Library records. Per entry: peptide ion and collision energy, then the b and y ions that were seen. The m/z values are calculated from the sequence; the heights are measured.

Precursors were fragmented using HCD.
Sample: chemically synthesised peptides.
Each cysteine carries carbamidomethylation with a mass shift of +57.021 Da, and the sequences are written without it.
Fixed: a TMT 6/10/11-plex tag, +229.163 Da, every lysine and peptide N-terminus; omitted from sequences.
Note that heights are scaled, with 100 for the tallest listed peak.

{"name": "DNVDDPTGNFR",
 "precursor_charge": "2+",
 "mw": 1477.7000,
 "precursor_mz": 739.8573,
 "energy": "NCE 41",
 "msms": [[175.119,19.0,"y1"],[322.187,5.0,"y2"],[345.197,22.0,"b1"],[436.230,2.0,"y3"],[459.240,19.0,"b2"],[493.252,4.0,"y4"],[558.308,8.0,"b3"],[594.299,2.0,"y5"],[673.335,29.0,"b4"],[691.352,100.0,"y6"],[788.362,44.0,"b5"],[806.379,6.0,"y7"],[921.406,1.0,"y8"],[1134.517,3.0,"y10"]]}

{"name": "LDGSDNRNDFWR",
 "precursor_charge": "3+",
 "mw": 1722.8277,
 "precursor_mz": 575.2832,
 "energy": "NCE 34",
 "msms": [[175.119,16.0,"y1"],[343.254,4.0,"b1"],[361.198,3.0,"y2"],[447.222,1.0,"y6 2+"],[458.281,13.0,"b2"],[494.256,2.0,"b7 2+"],[504.244,100.0,"y7 2+"],[508.267,21.0,"y3"],[515.303,3.0,"b3"],[551.278,1.0,"b8 2+"],[602.335,4.0,"b4"],[608.791,30.0,"b9 2+"],[623.294,3.0,"y4"],[633.784,15.0,"y10 2+"],[682.326,8.0,"b10 2+"],[691.298,2.0,"y11 2+"],[717.362,35.0,"b5"],[737.337,5.0,"y5"],[775.365,4.0,"b11 2+"],[831.405,1.0,"b6"]]}

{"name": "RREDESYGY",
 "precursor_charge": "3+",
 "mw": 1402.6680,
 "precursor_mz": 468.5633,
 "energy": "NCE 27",
 "msms": [[182.081,27.0,"y1"],[239.103,17.0,"y2"],[271.690,3.0,"b2 2+"],[393.725,17.0,"b4 2+"],[402.166,1.0,"y3"],[458.246,5.0,"b5 2+"],[501.762,13.0,"b6 2+"],[583.294,32.0,"b7 2+"],[611.804,100.0,"b8 2+"]]}

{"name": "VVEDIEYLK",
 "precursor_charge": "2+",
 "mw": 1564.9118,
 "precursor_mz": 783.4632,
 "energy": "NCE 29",
 "msms": [[329.239,71.0,"b1"],[376.276,56.0,"y1"],[428.307,43.0,"b2"],[489.360,27.0,"y2"],[557.350,29.0,"b3"],[652.423,39.0,"y3"],[672.377,100.0,"b4"],[781.466,37.0,"y4"],[785.461,33.0,"b5"],[894.550,70.0,"y5"],[914.503,50.0,"b6"],[1009.577,29.0,"y6"],[1077.567,21.0,"b7"],[1138.619,42.0,"y7"],[1190.651,30.0,"b8"],[1237.688,66.0,"y8"]]}

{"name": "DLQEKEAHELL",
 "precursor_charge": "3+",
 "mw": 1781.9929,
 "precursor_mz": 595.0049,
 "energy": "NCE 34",
 "msms": [[132.102,4.0,"y1"],[245.186,4.0,"y2"],[345.197,6.0,"b1"],[458.281,5.0,"b2"],[511.287,2.0,"y4"],[536.824,16.0,"b5 2+"],[586.340,4.0,"b3"],[601.345,56.0,"b6 2+"],[636.864,100.0,"b7 2+"],[705.393,15.0,"b8 2+"],[715.382,2.0,"b4"],[769.914,6.0,"b9 2+"]]}

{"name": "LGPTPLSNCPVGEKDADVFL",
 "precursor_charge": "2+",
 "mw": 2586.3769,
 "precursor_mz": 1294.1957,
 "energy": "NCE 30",
 "msms": [[343.254,13.3,"b1"],[400.276,6.7,"b2"],[598.376,16.7,"b4"],[808.513,10.0,"b6"],[895.545,3.3,"b7"],[955.034,10.0,"b14 2+"],[995.511,6.7,"y16 2+"],[1009.588,6.7,"b8"],[1012.548,43.3,"b15 2+"],[1036.588,6.7,"y7"],[1048.067,10.0,"b16 2+"],[1105.580,100.0,"b17 2+"],[1123.072,13.3,"y19 2+"],[1155.114,43.3,"b18 2+"],[1169.619,10.0,"b9"],[1222.652,13.3,"y9"],[1228.648,36.7,"b19 2+"],[1365.740,6.7,"b11"],[1418.773,10.0,"y11"],[1551.804,3.3,"b13"]]}

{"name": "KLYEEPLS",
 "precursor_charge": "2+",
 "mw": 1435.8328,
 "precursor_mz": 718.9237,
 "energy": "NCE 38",
 "msms": [[219.134,8.0,"y2"],[316.187,22.0,"y3"],[496.813,66.0,"b4 2+"],[561.334,100.0,"b5 2+"],[587.428,17.0,"b1"],[609.860,100.0,"b6 2+"],[666.402,18.0,"b7 2+"],[700.512,9.0,"b2"],[863.576,8.0,"b3"],[992.618,17.0,"b4"],[1121.661,18.0,"b5"]]}

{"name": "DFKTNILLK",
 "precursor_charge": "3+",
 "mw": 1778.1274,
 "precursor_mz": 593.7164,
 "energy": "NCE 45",
 "msms": [[345.197,67.0,"b1"],[376.276,71.0,"y1"],[425.265,10.0,"b3 2+"],[475.789,11.0,"b4 2+"],[489.360,54.0,"y2"],[492.266,19.0,"b2"],[532.811,100.0,"b5 2+"],[589.353,27.0,"b6 2+"],[602.444,37.0,"y3"],[644.442,2.0,"y7 2+"],[645.895,11.0,"b7 2+"],[702.437,2.0,"b8 2+"],[715.528,9.0,"y4"],[717.976,7.0,"y8 2+"],[829.571,7.0,"y5"],[849.523,4.0,"b3"],[930.619,8.0,"y6"],[950.571,2.0,"b4"],[1064.614,13.0,"b5"],[1177.698,3.0,"b6"],[1290.782,2.0,"b7"]]}

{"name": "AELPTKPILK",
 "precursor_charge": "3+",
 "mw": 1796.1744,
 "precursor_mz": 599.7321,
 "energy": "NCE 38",
 "msms": [[301.207,22.0,"b1"],[350.252,2.0,"y4 2+"],[376.276,37.0,"y1"],[430.250,69.0,"b2"],[489.360,31.0,"y2"],[528.881,14.0,"y5 2+"],[543.334,52.0,"b3"],[549.850,94.0,"b6 2+"],[579.405,4.0,"y6 2+"],[598.376,3.0,"b7 2+"],[602.444,9.0,"y3"],[627.931,74.0,"y7 2+"],[640.387,2.0,"b4"],[654.918,22.0,"b8 2+"],[684.473,27.0,"y8 2+"],[699.497,100.0,"y4"],[711.460,15.0,"b9 2+"],[741.434,8.0,"b5"],[748.994,14.0,"y9 2+"],[1157.802,2.0,"y6"],[1254.855,7.0,"y7"]]}